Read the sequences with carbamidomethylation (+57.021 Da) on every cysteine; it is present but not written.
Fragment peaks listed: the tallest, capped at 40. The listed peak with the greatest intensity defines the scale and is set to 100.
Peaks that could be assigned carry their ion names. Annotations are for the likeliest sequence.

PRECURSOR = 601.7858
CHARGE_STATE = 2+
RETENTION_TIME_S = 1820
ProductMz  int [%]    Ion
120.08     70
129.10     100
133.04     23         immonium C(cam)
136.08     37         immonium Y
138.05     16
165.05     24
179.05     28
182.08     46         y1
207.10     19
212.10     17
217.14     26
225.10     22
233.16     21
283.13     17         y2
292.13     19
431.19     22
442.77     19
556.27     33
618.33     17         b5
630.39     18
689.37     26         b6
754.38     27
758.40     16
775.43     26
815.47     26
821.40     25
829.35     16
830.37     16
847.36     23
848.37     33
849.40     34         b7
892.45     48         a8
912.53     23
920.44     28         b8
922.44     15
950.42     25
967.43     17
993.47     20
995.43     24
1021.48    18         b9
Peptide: RIYGQACATY (confidence 99%)
Modified residues: only the fixed ones
Monoisotopic mass: 1201.5550 Da
Backbone bonds with an ion: 5 of 9
Protein's organism: Homo sapiens
Order not fixed by the main ion series: R1-Q5

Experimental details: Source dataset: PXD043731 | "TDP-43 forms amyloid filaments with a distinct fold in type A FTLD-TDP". The specimen is from Homo sapiens. The enzyme used for digestion was chymotrypsin. Precursors were fragmented using HCD; instrument: Orbitrap Eclipse.